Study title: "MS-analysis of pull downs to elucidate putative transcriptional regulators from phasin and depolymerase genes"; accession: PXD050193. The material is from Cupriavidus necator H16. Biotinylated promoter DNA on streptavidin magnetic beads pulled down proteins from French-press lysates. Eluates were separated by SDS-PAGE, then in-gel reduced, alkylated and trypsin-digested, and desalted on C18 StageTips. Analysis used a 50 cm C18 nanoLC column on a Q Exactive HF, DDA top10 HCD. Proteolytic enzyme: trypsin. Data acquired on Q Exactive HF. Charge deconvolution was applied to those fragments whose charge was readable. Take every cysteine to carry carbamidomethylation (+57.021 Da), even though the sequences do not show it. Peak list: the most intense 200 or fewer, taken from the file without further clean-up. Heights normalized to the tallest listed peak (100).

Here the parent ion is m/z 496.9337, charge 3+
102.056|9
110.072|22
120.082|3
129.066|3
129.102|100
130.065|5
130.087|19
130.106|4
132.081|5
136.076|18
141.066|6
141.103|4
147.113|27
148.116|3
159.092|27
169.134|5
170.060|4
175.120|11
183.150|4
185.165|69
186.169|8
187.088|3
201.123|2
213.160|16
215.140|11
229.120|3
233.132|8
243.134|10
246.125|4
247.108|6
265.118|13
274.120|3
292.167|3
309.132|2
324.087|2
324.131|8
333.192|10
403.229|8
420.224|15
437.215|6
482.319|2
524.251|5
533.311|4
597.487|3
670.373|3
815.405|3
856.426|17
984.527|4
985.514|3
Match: VIEYKGEHISWK [99%]
Modified residues: none | Chemical formula: C70H105N17O19 | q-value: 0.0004 | Protein: Putative methyltransferase (H16_A3682, Q0K5I2) | Protein positions: 46-57 | Species: Cupriavidus necator
Fragment matches: 102.056 imm E | 110.072 imm H | 129.102 y1-18 | 130.087 y1-17 | 130.106 y1-18 isotope | 136.076 imm Y | 147.113 y1 | 148.116 y1 isotope | 159.092 imm W | 185.165 a2 | 186.169 a2 isotope | 201.123 int(IS) | 213.160 b2 | 215.140 int(IE-28) | 243.134 int(IE) | 246.125 int(SW-28) | 274.120 int(SW) | 292.167 int(YK) | 324.131 int(GEH) | 333.192 y2 | 420.224 y3 | 437.215 int(GEHI) | 533.311 y4 | 670.373 y5 | 856.426 y7 | 984.527 y8